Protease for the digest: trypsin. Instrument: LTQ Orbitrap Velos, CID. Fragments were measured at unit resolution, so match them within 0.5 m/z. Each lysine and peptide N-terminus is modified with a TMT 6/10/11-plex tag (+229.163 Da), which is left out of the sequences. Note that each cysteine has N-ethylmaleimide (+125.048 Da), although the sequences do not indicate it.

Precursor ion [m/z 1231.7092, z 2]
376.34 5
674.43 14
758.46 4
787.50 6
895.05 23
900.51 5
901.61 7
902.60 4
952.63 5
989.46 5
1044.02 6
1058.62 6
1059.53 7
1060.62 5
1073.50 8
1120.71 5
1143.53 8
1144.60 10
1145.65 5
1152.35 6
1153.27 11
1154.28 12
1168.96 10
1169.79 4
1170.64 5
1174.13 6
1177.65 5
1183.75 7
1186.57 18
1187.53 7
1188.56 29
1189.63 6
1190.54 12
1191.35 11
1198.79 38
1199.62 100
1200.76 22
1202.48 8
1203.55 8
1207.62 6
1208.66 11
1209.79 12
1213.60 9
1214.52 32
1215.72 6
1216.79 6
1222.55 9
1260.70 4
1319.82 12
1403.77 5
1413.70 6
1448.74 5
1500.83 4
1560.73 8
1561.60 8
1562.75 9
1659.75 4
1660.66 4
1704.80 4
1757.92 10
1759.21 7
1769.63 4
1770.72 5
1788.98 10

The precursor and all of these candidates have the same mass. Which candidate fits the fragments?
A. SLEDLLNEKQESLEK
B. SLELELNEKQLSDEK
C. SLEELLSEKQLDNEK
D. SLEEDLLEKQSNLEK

The answer is A.

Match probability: 99%
Annotated peaks: [(376.34, "y1"), (674.43, "b4"), (787.50, "b5"), (895.05, "y11^2"), (900.51, "b6"), (952.63, "y12^2"), (1044.02, "b14^2"), (1073.50, "y14^2"), (1143.53, "b8"), (1222.55, "p-18^2"), (1319.82, "y7"), (1448.74, "y8"), (1500.83, "b9"), (1562.75, "y9"), (1757.92, "b11"), (1788.98, "y11")]